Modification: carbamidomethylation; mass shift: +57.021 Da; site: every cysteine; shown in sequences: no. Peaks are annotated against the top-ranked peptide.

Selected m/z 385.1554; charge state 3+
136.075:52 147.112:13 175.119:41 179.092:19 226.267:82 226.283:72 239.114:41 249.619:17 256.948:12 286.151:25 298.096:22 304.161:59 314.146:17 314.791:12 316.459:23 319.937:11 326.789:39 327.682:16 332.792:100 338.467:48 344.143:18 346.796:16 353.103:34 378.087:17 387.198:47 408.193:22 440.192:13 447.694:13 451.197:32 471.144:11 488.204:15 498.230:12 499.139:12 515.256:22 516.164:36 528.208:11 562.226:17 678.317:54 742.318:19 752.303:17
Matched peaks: 175.119 (y1); 304.161 (y2); 451.197 (y3); 742.318 (y5); 440.192 (y6^2); 286.151 (y2-18); 387.198 (y3-64); 515.256 (y4-64); 562.226 (y4-17); 678.317 (y5-64); 408.193 (y6-64^2); 136.075 (Imm-Y)
Hits:
1. NCHYQM[Oxidation]ER: very strong
Chemical formula: C45H68N16O16S2
Monoisotopic mass: 1152.4441 Da
Precursor mass error: +0.3 ppm
Matched intensity: 35%
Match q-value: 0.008
From protein: Small ribosomal subunit protein uS2 (CHLREDRAFT_126059, A8IB25)
Observed mass: 1152.444 Da
Order not shown by the fragments: N1-C2, Y4-Q5

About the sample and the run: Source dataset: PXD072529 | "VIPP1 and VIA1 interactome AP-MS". The study's record names Synechocystis sp. PCC 6803 and Chlamydomonas reinhardtii. Experimental condition: extract: co-immunoprecipitation eluate, in-gel trypsin digest. Digestion enzyme: trypsin. The method of fragmentation was HCD.